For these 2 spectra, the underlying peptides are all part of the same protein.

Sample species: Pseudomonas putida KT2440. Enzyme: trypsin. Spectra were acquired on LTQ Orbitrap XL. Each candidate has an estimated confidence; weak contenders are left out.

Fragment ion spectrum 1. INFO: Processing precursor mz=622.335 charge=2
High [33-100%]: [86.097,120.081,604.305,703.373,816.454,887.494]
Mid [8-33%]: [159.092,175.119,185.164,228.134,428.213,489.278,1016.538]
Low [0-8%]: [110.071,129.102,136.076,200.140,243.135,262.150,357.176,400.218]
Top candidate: GGIEAIVDQVSR (confident)
Fragment ions: imm L/I 86.097; y1 175.119; a3 200.140; b3 228.134; internal IE 243.135; y2 262.150; b4 357.176; y7-NH3(2+) 400.218; b5 428.213; y4 489.278; y5 604.305; y6 703.373; y7 816.454; y8 887.494; y9 1016.538

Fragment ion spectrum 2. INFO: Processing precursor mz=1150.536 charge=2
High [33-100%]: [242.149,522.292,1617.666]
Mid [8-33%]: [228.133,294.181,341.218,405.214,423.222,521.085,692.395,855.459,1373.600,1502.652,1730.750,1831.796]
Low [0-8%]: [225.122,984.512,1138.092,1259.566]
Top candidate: LQVQTLDENC(cam)DEYGIVEFK (confident)
Fragment ions: b2-NH3 225.122; internal QV 228.133; b2 242.149; y2 294.181; b3 341.218; y3-H2O 405.214; y3 423.222; y4 522.292; y6 692.395; y7 855.459; y8 984.512; y10 1259.566; y11 1373.600; y12 1502.652; y13 1617.666; y14 1730.750; y15 1831.796

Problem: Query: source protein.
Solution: 3-isopropylmalate dehydratase large subunit (leuC, Q88LE8).

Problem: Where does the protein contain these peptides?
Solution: GGIEAIVDQVSR (74-85), LQVQTLDENCDEYGIVEFK (86-104).

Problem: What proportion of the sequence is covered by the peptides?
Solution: Residues covered: 31; residues in the protein: 477; coverage: 6%.